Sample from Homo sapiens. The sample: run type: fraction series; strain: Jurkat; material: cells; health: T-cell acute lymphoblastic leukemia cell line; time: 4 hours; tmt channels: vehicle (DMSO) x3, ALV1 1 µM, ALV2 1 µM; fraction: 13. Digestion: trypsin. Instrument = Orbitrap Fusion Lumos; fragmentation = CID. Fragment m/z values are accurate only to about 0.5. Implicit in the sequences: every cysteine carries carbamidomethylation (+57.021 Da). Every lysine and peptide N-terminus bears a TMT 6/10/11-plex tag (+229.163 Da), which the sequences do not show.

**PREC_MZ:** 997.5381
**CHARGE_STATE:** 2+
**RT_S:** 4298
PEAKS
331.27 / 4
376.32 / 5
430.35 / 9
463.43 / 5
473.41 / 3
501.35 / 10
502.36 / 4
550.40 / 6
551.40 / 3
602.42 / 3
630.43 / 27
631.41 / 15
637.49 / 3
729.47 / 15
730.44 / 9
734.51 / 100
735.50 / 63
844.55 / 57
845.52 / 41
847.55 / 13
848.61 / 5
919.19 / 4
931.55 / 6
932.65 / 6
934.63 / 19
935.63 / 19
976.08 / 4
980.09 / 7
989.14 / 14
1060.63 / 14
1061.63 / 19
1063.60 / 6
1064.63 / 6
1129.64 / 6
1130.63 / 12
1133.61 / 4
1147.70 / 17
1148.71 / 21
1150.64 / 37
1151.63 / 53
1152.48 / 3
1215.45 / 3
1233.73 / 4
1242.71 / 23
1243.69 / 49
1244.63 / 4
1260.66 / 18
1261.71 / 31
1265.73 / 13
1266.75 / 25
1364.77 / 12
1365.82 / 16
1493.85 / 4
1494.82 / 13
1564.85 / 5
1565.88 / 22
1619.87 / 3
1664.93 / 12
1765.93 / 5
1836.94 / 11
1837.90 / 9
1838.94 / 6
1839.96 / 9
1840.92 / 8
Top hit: TVAEVDSESLPSSSK
Confidence: 99%
Alternatives: none
PTMs: only the fixed ones; Formula: C79[13C]8H146N18[15N]2O32; Calculated monoisotopic mass: 1993.0621 Da; Precursor mass error: -0.2 ppm; Intensity explained: 50%; Cleavages seen: 14 of 14; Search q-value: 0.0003; Organism: Homo sapiens; Observed mass: 1993.062 Da; Residues the ladder does not order: none
Peak annotations: 734.51 y5; 844.55 b6; 1150.64 y9; 630.43 b4; 1242.71 b10-H2O; 934.63 y7; 1260.66 b10; 1147.70 b9; 729.47 b5; 631.41 b4 M+1; 1060.63 b8; 1265.73 y10; 847.55 y6; 1364.77 y11; 1130.63 b9-NH3; 501.35 b3; 730.44 b5 M+1; 430.35 b2; 1063.60 y8; 931.55 b7; 550.40 y3; 1129.64 b9-H2O; 1564.85 y13; 463.43 y2; 848.61 y6 M+1; 376.32 y1; 331.27 b1; 1133.61 y9-NH3; 1493.85 y12; 502.36 b3 M+1; 637.49 y4; 602.42 a4; 473.41 a3; 551.40 y3 M+1